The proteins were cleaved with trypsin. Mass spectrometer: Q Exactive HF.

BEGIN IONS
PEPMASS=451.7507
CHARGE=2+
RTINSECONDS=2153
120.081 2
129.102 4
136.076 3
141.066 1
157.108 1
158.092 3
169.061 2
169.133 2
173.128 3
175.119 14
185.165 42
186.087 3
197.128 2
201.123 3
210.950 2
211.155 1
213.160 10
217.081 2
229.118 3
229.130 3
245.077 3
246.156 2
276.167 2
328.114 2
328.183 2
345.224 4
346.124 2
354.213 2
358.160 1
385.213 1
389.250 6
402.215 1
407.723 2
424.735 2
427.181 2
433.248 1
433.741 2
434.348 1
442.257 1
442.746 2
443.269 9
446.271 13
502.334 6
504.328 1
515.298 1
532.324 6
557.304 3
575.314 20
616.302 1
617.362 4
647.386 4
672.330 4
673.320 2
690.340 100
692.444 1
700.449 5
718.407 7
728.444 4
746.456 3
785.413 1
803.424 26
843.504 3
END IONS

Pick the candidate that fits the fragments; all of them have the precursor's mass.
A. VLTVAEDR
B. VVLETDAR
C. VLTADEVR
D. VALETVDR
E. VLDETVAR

E. b and y ions matched in the spectrum: 5 for A, 4 for B, 5 for C, 3 for D and 10 for E.

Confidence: confident
Annotation:
157.108: y1-H2O
158.092: y1-NH3
173.128: internal TV-CO
175.119: y1
185.165: a2
201.123: internal TV
213.160: b2
217.081: internal DE-CO
229.118: internal LD
229.130: y2-NH3
245.077: internal DE
246.156: y2
328.114: internal DET-H2O
328.183: b3
345.224: y3
346.124: internal DET
358.160: internal LDE
402.215: y7(2+)
442.746: p-H2O(2+)
446.271: y4
557.304: y5-H2O
575.314: y5
672.330: y6-H2O
673.320: y6-NH3
690.340: y6
785.413: y7-H2O
803.424: y7